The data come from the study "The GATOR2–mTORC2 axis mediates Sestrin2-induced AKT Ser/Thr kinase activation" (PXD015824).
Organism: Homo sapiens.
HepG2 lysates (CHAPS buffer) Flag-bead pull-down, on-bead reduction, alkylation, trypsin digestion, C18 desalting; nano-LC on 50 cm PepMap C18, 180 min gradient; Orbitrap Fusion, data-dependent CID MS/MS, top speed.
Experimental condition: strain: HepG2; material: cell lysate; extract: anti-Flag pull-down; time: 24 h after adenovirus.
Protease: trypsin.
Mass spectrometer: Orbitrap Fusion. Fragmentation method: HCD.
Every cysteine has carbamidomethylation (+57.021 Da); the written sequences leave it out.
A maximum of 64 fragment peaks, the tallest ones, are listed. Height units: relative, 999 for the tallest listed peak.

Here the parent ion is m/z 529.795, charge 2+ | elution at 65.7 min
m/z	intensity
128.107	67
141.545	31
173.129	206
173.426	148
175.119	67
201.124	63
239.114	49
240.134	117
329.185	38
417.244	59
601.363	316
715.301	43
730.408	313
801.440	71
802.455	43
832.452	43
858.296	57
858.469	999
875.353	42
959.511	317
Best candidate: VTGAEALLER (prob. 99%)
Chemical formula: C45H79N13O16; Calculated mass: 1057.5768 Da; Intensity explained: 83%; Organism: Homo sapiens; Termini: one end was not made by the enzyme; Residues the ladder does not order: A6-L7, L8-E9
Assigned peaks: [(173.129, "a2"), (175.119, "y1"), (201.124, "b2"), (240.134, "b3-H2O"), (329.185, "b4"), (417.244, "y3"), (601.363, "y5"), (730.408, "y6"), (801.440, "y7"), (858.469, "y8"), (959.511, "y9")]